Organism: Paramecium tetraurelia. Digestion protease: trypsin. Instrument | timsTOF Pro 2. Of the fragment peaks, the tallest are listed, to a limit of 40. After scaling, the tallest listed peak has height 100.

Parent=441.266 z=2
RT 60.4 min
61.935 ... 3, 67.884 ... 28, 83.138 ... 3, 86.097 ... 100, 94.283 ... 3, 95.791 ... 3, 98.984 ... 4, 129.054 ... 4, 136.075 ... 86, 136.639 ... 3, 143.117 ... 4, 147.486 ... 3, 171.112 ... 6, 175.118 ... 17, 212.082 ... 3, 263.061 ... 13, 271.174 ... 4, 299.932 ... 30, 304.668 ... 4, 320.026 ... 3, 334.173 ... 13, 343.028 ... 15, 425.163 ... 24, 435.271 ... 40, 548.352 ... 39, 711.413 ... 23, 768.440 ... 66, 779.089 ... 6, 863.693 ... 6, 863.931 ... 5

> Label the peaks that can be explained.
y1 +R: 175.118
y3 +FI: 435.271
y4 +L: 548.352
y5 +Y: 711.413
y6 +G: 768.440
b2 +LG: 171.112
b3 +Y: 334.173
y2-NH3: 271.174
a2: 143.117
imm(L/I): 86.097
imm(Y): 136.075

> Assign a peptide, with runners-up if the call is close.
LGYLFIR, probability 0.95

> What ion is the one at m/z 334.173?
For m/z 334.173, the assignment is b3: the first 3 residues (LGY), charge 1+.

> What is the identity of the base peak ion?
The ion observed at m/z 86.097 is imm(L/I). It represents the immonium ion of leucine or isoleucine.